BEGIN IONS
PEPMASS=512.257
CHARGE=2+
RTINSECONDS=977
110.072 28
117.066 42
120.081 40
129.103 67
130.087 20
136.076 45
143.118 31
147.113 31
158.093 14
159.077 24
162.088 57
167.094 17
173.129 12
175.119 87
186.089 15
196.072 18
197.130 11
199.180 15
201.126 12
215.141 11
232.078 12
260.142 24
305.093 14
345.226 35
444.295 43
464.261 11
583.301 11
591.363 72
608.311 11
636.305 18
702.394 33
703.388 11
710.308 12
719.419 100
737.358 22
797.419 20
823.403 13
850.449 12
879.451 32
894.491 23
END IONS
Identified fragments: 117.07: a1; 120.08: immonium F; 158.09: y1-NH3; 175.12: y1; 305.09: b2; 345.23: y3; 444.30: y4; 591.36: y5; 702.39: y6-NH3; 719.42: y6; 879.45: y7
Candidate: (+57.02)-SC(+57.02)QFVAVR, leaning, 80%

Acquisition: The sample originates from Homo sapiens. The enzyme used for digestion was trypsin. The instrument in this experiment was Q Exactive HF; ions were fragmented by HCD.